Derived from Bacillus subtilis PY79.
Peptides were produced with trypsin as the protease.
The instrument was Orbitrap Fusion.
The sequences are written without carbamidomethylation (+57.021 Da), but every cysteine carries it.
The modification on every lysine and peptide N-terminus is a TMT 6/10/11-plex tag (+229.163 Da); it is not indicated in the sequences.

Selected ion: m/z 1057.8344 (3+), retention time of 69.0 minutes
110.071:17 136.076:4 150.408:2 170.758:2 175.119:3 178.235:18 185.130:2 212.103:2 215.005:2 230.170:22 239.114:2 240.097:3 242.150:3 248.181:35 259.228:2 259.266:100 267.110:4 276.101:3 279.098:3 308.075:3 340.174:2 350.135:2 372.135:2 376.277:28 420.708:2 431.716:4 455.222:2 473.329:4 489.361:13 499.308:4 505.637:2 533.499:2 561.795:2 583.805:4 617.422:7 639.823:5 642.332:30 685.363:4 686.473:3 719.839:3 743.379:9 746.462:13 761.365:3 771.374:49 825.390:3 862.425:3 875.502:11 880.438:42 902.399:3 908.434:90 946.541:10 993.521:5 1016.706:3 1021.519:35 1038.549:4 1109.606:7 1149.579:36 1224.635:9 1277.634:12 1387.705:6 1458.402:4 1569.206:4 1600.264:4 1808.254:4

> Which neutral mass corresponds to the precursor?
The value is 3170.481 Da, the product of (m/z − 1.00728) and 3.

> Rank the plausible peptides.
  QSVDEHLQQCMQAYDYAEEQLK - 0.90

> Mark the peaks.
376.277: y(1)
489.361: y(2)
617.422: y(3)
746.462: y(4)
875.502: y(5)
946.541: y(6)
1109.606: y(7)
1224.635: y(8)
1387.705: y(9)
1038.549: b(7)
583.805: b(8)(2+)
642.332: b(4)-17
771.374: b(5)-17
908.434: b(6)-17
1021.519: b(7)-17
1149.579: b(8)-17
1277.634: b(9)-17
239.114: internal EH-28
242.150: internal LQ
267.110: internal EH
279.098: internal YD
350.135: internal AYD
110.071: imm H
136.076: imm Y
230.170: intact tag

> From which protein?
Uncharacterized protein YtzC (ytzC, O32073), residues 5 to 26.

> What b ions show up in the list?
b7 and b8.

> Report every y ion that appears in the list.
y1, y2, y3, y4, y5, y6, y7, y8 and y9.